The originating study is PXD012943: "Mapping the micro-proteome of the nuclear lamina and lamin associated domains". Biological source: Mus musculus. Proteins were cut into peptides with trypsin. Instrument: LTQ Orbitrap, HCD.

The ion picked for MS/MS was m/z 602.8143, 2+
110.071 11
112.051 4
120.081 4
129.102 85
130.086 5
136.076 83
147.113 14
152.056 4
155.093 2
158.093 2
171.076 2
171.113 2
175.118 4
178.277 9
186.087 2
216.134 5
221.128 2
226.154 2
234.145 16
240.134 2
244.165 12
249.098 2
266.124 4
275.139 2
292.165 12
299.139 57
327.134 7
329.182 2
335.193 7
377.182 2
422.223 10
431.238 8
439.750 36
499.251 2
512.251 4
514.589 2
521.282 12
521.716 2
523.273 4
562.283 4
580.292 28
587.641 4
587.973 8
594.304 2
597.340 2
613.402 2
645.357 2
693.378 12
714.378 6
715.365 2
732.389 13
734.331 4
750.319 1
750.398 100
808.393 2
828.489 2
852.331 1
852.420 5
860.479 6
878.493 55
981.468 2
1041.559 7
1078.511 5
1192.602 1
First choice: YYKGLGTSTSK, 99%
Modified residues: none; Molecular formula: C54H85N13O18; Intensity explained: 83%; Cleavages seen: 10 of 10; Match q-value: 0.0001; From protein: DNA topoisomerase 2-alpha (Top2a, Q01320); Taxon: Mus musculus; Observed mass: 1203.614 Da
Explained peaks:
110.071 11 ?
112.051 4 ?
120.081 4 ?
129.102 85 y1-18
130.086 5 y1-17
136.076 83 imm Y
147.113 14 y1
152.056 4 ?
155.093 2 ?
158.093 2 ?
171.076 2 ?
171.113 2 internal GL
175.118 4 ?
178.277 9 ?
186.087 2 ?
216.134 5 y2-18
221.128 2 ?
226.154 2 ?
234.145 16 y2
240.134 2 ?
244.165 12 ?
249.098 2 ?
266.124 4 ?
275.139 2 ?
292.165 12 internal YK
299.139 57 a2
327.134 7 b2
329.182 2 internal GLGT
335.193 7 y3
377.182 2 ?
422.223 10 y4
431.238 8 y9-17^2
439.750 36 y9^2
499.251 2 ?
512.251 4 b4
514.589 2 ?
521.282 12 y10^2
521.716 2 ?
523.273 4 y5
562.283 4 y6-18
580.292 28 y6
587.641 4 ?
587.973 8 ?
594.304 2 parent-17^2
597.340 2 ?
613.402 2 ?
645.357 2 ?
693.378 12 y7
714.378 6 ?
715.365 2 ?
732.389 13 y8-18
734.331 4 ?
750.319 1 ?
750.398 100 y8
808.393 2 ?
828.489 2 ?
852.331 1 ?
852.420 5 b8-18
860.479 6 y9-18
878.493 55 y9
981.468 2 ?
1041.559 7 y10
1078.511 5 ?
1192.602 1 ?